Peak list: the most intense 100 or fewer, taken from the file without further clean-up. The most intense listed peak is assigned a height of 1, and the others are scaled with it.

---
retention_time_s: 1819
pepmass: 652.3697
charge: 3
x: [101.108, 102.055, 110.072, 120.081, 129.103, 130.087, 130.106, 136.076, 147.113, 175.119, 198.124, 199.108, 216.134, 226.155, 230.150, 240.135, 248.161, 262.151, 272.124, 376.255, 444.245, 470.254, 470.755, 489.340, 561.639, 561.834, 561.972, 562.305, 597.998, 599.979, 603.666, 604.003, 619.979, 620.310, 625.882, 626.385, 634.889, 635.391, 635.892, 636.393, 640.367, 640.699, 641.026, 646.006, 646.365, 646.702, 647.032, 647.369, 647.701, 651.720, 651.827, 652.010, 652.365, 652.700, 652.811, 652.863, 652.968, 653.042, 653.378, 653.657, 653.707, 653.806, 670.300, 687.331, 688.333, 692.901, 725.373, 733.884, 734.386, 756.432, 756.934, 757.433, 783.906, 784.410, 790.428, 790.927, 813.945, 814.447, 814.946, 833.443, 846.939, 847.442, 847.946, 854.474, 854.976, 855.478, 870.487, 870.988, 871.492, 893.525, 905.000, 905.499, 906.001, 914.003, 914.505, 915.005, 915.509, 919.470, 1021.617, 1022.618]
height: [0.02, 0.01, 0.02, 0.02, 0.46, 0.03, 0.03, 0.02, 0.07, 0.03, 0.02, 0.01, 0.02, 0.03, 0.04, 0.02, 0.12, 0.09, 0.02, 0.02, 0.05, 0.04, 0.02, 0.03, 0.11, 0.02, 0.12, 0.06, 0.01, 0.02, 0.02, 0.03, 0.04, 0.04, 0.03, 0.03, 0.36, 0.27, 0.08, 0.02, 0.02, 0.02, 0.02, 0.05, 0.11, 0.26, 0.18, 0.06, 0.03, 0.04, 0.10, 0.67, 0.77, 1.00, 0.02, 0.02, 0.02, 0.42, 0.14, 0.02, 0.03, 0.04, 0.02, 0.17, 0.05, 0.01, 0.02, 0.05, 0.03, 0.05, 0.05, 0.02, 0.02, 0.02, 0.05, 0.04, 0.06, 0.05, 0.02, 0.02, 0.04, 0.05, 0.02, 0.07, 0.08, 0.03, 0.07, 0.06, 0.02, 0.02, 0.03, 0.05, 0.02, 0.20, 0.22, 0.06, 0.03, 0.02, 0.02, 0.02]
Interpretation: KSLDQDPVVRAQEIKTK
Certainty: 0.99
Mods: none; Elemental formula: C84H147N25O28; Matched intensity: 68%; Backbone bonds with an ion: 9 of 16; Protein match: Heat shock protein 105 kDa (HSPH1, Q92598); Residues: 772-788; Taxon: Homo sapiens; Order taken from the database: Q5-D6, P7-E13
Matched peaks: precursor+++ isotope (652.700) | precursor+++ (652.365) | y1-H2O (129.103) | y11++ (634.889) | y11++ isotope (635.391) | precursor-H2O+++ isotope (646.702) | y16++ isotope (914.505) | y16++ (914.003) | precursor-H2O+++ 2nd isotope (647.032) | b6 (687.331) | y2 (248.161) | precursor-H2O+++ (646.365) | y11++ 2nd isotope (635.892) | b15++ isotope (854.976) | y15++ (870.487) | b15++ (854.474) | y1 (147.113) | y16++ 2nd isotope (915.005) | precursor-H2O+++ 3rd isotope (647.369) | y15++ isotope (870.988) | y14++ (813.945) | y13++ (756.432) | b4 (444.245) | y13++ isotope (756.934) | y16-NH3++ (905.499) | y14++ isotope (814.447) | b6 isotope (688.333) | b14++ (790.428) | b13++ (733.884) | y2-H2O (230.150) | b14++ isotope (790.927) | b16++ (905.000) | y1-NH3 (130.087) | b13++ isotope (734.386) | y4 (489.340) | y11-H2O++ (625.882) | b15++ 2nd isotope (855.478) | y11-H2O++ isotope (626.385) | y16++ 3rd isotope (915.509) | y1-H2O isotope (130.106) | y3 (376.255) | y16-NH3++ isotope (906.001) | y11++ 3rd isotope (636.393) | b13-NH3++ (725.373) | b2 (216.134) | a1 (101.108) | y15++ 2nd isotope (871.492) | b2-H2O (198.124) | b6-NH3 (670.300) | y13++ 2nd isotope (757.433) | y14++ 2nd isotope (814.946) | b2-NH3 (199.108) | imm. E (102.055)

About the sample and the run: This one is from Homo sapiens. Conditions of this sample: strain: K562; material: cytoplasmic fraction; extract: total protein; method: nanoLC-MS/MS Q Exactive Plus, data-dependent; fraction: unfractionated. Cleaved with trypsin. Dissociation method: HCD.